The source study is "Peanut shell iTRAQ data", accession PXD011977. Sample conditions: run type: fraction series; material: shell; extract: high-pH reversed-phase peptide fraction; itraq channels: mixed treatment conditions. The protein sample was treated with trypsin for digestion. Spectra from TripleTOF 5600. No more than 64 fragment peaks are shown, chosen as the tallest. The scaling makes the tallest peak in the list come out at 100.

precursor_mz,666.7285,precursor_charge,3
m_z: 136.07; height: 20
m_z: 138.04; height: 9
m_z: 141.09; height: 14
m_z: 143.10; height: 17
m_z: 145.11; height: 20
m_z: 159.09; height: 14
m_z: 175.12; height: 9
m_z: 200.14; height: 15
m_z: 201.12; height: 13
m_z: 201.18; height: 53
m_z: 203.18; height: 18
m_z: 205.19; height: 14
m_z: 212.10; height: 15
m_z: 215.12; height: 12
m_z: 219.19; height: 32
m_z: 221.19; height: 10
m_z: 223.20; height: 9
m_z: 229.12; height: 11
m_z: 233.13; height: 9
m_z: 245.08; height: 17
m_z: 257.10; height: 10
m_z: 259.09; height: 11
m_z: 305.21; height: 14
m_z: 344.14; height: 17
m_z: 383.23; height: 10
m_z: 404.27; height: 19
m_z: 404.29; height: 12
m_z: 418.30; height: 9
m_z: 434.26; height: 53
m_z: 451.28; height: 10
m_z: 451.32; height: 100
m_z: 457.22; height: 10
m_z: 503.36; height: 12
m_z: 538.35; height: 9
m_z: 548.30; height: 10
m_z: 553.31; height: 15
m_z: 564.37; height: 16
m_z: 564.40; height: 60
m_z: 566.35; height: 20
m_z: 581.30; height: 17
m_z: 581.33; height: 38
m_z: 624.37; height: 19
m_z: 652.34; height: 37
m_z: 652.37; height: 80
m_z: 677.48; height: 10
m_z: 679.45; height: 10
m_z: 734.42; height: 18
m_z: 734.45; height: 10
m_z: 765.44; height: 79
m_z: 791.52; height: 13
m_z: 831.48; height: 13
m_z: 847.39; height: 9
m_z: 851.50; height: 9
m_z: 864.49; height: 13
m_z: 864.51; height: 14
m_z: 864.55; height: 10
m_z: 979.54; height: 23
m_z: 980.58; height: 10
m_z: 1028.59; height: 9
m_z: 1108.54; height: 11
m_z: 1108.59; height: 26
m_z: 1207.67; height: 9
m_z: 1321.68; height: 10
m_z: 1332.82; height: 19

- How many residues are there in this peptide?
  Length: 12 residues.

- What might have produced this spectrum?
  (+304.21)-EFALVDEVNIIK(+304.21) (99%)

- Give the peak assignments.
  344.14: int. VDE
434.26: b1
451.32: y1
564.40: y2
581.33: b2
624.37: a3
652.37: b3
677.48: y3
765.44: b4
791.52: y4
864.51: b5
979.54: b6
1108.59: b7
1207.67: b8
1321.68: b9

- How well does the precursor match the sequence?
  Calculated m/z: 666.7292; error: -1.1 ppm.

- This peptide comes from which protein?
  RRM domain-containing protein (Ahy_A06g026968, A0A445CM77), residues 37 to 48.

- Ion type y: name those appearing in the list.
  y1, y2, y3 and y4.